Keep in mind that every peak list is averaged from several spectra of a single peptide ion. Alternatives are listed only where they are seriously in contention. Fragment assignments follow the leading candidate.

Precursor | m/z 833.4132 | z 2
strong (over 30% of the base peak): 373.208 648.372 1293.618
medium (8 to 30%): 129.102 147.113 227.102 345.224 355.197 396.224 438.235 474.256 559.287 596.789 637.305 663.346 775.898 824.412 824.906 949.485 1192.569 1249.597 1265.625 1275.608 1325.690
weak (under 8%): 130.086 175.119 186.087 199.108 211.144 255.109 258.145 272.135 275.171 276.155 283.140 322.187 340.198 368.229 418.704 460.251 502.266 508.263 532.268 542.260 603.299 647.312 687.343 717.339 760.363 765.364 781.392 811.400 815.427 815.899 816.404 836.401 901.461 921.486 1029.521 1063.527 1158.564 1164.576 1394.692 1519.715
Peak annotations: 129.102 = y_1-H2O | 130.086 = y_1-NH3 | 147.113 = y_1 | 199.108 = int TP | 227.102 = int PE | 255.109 = b_2-NH3 | 258.145 = y_2-H2O | 272.135 = b_2 | 276.155 = y_2 | 355.197 = y_3-H2O | 373.208 = y_3 | 418.704 = b_7²⁺ | 474.256 = y_4 | 508.263 = b_4 | 532.268 = b_9²⁺ | 596.789 = b_10²⁺ | 603.299 = y_5 | 637.305 = b_5 | 647.312 = b_11²⁺ | 717.339 = y_6 | 760.363 = b_13²⁺ | 765.364 = b_6 | 775.898 = y_13²⁺ | 824.412 = precursor-H2O²⁺ | 824.906 = precursor-NH3²⁺ | 836.401 = b_7 | 901.461 = y_8 | 921.486 = a_8 | 949.485 = b_8 | 1029.521 = y_9 | 1063.527 = b_9 | 1158.564 = y_10 | 1164.576 = a_10 | 1192.569 = b_10 | 1265.625 = a_11 | 1275.608 = b_11-H2O | 1293.618 = b_11 | 1394.692 = y_12 | 1519.715 = b_13
Rank 1: DRHVEQALNETPEK
Confidence: secure
Other contenders: nothing close
Modifications: none
Formula: C69H112N22O26
Calculated mass: 1664.8118 Da
Bond coverage: 12 of 13
Organism: Escherichia coli
Residues whose order the peaks leave open: H3-V4

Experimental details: Sampled organism(s): Escherichia coli. Peptides were fragmented with HCD.